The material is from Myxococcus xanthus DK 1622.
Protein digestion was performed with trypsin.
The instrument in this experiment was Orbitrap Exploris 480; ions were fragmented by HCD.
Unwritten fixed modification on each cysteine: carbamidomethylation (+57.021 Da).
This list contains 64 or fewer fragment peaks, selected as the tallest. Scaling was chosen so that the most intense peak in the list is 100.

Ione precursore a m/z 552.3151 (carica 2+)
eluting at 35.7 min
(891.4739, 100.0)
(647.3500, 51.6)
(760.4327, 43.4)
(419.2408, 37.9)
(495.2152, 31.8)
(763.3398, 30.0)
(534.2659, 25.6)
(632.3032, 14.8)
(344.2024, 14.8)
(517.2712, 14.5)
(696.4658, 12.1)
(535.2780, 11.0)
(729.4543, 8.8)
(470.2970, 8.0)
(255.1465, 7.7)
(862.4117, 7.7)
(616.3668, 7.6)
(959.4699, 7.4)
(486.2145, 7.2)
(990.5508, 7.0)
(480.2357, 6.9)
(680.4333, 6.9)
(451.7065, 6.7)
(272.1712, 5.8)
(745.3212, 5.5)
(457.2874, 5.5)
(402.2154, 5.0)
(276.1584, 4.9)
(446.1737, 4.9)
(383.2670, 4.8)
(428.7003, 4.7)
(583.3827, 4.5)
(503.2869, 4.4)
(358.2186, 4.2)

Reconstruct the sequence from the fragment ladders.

The precursor is at m/z 552.3151, its charge is 2+, and its neutral mass is 1102.616 Da.

y ladder, read from the C-terminal end, beginning with water plus a proton (19.018):
y2 272.1712: +253.1534 = maybe P + R; order not shown
y3 419.2408: +147.0696 = F
y4 534.2659: +115.0251 = D
y5 647.3500: +113.0841 = L/I
y6 760.4327: +113.0827 = L/I
y7 891.4739: +131.0412 = M
y8 990.5508: +99.0769 = V
Step from the final y ion to the whole peptide (MH+): 113.07 = L/I

We read the b series from the N-terminus, starting from a proton (1.007):
b? 344.2024: +343.1951 = a stretch that the mass alone does not identify
b? 457.2874: +113.0850 = L/I

Putting the steps together: LVMLLDF[253.1534]. This is not a full sequence. Each L may be isoleucine.

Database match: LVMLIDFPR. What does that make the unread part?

253.1534: PR, 253.154 by calculation
Calculated mass 1102.621 Da; observed 1102.616 Da.

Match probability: 99%
Marked peaks: 891.4739 [y7], 647.3500 [y5], 760.4327 [y6], 419.2408 [y3], 534.2659 [y4], 344.2024 [b3], 255.1465 [y2-NH3], 990.5508 [y8], 272.1712 [y2], 457.2874 [b4], 402.2154 [y3-NH3]
Probably mixed in: LLKDLLPVMDNLDR (3+), giving 470.2970 [b4], 517.2712 [y4], 583.3827 [b5], 632.3032 [y5], 696.4658 [b6], 763.3398 [y6], 862.4117 [y7]